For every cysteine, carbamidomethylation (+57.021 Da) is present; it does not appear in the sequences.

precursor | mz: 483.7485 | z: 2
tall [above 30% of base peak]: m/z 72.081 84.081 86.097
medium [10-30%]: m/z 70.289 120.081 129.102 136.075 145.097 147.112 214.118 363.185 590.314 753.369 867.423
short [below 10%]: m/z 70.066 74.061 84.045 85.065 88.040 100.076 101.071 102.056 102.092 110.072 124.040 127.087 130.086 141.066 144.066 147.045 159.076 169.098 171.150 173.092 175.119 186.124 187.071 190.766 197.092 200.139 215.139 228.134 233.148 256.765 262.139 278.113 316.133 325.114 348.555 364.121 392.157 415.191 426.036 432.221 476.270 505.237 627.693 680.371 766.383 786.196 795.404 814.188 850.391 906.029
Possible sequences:
  VNYNITDK - 99%
PTMs: none; Monoisotopic mass: 965.4818 Da; Matched intensity: 66%; Stretches of unproven order: none
Fragment ions: imm(V) = 72.081, imm(T) = 74.061, imm(K-NH3) = 84.081, imm(L/I) = 86.097, imm(D) = 88.040, y1-H2O = 129.102, y1-NH3 = 130.086, imm(Y) = 136.075, y1 = 147.112, a2 = 186.124, b2-NH3 = 197.092, internal NI-CO = 200.139, b2 = 214.118, internal IT = 215.139, internal NI = 228.134, y2 = 262.139, internal NY = 278.113, y3 = 363.185, internal NYN = 392.157, y4 = 476.270, internal NYNI = 505.237, y5 = 590.314, y6 = 753.369, y7-NH3 = 850.391, y7 = 867.423

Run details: Organism: Flavobacterium johnsoniae. The study asks which PorP/SprF-like shuttle proteins recognize Type B C-terminal domains (CTDs) of type IX secretion substrates in Flavobacterium johnsoniae. Strains producing sfGFP fused to various CTDs, or periplasmic sfGFP as a control, were cross-linked and anti-GFP pull-downs were analysed by label-free quantitative proteomics, with three biological replicates each injected three times. Experimental condition: strain: CJ1827 (streptomycin-resistant derivative of ATCC 17061); material: cell lysate; medium: Casitone Yeast Extract (CYE); extract: anti-GFP co-immunoprecipitation after DSSO cross-linking. The enzyme used for digestion was trypsin. Measurements were performed with Q Exactive Plus as the instrument. Where isotope peaks gave a fragment's charge, it was converted to its singly charged m/z.